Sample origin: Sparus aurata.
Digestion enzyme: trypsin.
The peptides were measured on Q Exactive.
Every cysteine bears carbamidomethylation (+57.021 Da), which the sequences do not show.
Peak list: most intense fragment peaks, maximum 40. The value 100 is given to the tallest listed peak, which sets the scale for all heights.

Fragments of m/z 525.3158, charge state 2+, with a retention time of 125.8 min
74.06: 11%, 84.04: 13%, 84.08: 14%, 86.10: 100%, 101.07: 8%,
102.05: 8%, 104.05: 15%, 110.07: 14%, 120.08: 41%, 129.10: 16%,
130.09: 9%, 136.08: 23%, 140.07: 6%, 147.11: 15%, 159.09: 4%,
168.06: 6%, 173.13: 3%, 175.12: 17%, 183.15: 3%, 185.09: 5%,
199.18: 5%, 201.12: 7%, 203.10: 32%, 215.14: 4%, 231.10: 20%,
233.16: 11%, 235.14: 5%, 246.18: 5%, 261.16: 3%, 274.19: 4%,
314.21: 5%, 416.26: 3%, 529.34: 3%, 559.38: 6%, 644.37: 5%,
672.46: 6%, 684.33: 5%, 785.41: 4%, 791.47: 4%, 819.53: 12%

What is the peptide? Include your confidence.
TEFLSLLVK (almost certain, 99%)

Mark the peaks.
imm(L/I) at 86.10, imm(F) at 120.08, a2 at 203.10, b2 at 231.10, y1-H2O at 129.10, y1 at 147.11, imm(K-NH3) at 84.08, imm(E-H2O) at 84.04, y7 at 819.53, a1 at 74.06, internal FL-CO at 233.16, y1-NH3 at 130.09, imm(E) at 102.05, internal LS at 201.12, y5 at 559.38, y6 at 672.46, internal LSL at 314.21, y2 at 246.18, internal LS-CO at 173.13, internal FL at 261.16

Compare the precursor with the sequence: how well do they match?
The computed m/z is 525.3157; the error is therefore +0.2 ppm.

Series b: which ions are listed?
b2.

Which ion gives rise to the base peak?
The signal at m/z 86.10 is annotated imm(L/I): the immonium ion of leucine or isoleucine.